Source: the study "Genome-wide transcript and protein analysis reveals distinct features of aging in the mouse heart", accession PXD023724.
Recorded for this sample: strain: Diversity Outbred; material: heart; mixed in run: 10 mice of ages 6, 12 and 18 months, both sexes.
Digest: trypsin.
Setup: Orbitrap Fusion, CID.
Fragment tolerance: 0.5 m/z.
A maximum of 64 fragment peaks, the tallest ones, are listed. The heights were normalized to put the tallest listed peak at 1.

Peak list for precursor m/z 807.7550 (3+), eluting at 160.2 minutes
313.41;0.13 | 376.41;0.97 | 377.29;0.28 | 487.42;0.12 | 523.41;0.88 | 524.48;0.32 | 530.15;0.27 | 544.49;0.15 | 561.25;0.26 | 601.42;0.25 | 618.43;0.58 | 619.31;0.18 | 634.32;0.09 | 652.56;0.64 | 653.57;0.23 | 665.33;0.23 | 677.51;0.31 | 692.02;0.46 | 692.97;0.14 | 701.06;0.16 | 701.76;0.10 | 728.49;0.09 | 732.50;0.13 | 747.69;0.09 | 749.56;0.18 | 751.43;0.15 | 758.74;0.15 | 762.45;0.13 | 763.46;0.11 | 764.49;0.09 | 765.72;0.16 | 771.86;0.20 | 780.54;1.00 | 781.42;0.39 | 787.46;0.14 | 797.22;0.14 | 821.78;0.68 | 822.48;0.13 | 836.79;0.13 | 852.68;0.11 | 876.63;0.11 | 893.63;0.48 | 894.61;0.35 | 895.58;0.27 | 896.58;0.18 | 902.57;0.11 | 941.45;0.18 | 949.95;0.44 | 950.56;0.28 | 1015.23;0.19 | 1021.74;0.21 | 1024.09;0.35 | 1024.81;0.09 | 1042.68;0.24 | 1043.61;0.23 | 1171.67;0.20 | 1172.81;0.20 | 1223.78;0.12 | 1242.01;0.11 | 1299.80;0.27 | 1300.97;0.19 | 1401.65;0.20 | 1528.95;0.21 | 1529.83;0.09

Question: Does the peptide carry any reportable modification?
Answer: Yes, as follows: a TMT 6/10/11-plex tag on the N-terminus and a TMT 6/10/11-plex tag on K16.

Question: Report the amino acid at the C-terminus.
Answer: Lysine, written K.

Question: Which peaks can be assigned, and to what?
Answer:
- y1 +K[TMT6plex], 376.41
- y2 +F, 523.41
- y3 +E, 652.56
- y4 +Q, 780.54
- y5 +I, 893.63
- y6 +Q, 1021.74
- b4, 677.51
- b7 +SMF, 1042.68
- b8 +E, 1171.67
- b9 +Q, 1299.80
- b10²⁺ +T, 701.06
- b11 +Q, 1528.95
- b12²⁺ +I, 821.78
- b14²⁺ +QE, 949.95
- b10-H2O²⁺, 692.02
- y5-NH3 or b13-H2O²⁺, 876.63
- y1 13C, 377.29
- y2 13C, 524.48
- y3 13C, 653.57
- y4 13C, 781.42
- y5 13C, 894.61
- b9 13C, 1300.97
- b11 13C, 1529.83

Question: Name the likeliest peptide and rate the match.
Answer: [TMT6plex]-SNVFSMFEQTQIQEFK[TMT6plex] (confidence 0.99)

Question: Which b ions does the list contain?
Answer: b4, b7, b8, b9, b10, b11, b12 and b14.